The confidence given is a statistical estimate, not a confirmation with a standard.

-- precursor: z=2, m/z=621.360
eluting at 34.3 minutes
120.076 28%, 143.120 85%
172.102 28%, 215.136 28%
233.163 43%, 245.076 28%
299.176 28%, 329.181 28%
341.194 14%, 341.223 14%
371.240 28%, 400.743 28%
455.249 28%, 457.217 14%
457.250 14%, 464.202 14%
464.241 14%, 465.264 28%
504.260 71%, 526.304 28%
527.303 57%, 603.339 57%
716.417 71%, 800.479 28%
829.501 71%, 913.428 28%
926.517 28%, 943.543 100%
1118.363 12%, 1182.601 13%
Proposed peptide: GIQNLLVDELK
Estimated probability: 99%
Could also be: none
Mods: none
Elemental formula: C55H96N14O18
Theoretical neutral mass: 1240.7027 Da
Explained intensity: 59%
Cleavages seen: 5 of 10
Measured neutral mass: 1240.705 Da
Annotated peaks: 143.120 is a2; 245.076 is int(DE); 299.176 is b3; 504.260 is y4; 526.304 is b5; 527.303 is y9-H2O^2; 603.339 is y5; 716.417 is y6; 829.501 is y7; 926.517 is y8-NH3; 943.543 is y8

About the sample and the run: The sample originates from Cicer arietinum. Cleaved with trypsin. Note that the instrument was TripleTOF 6600.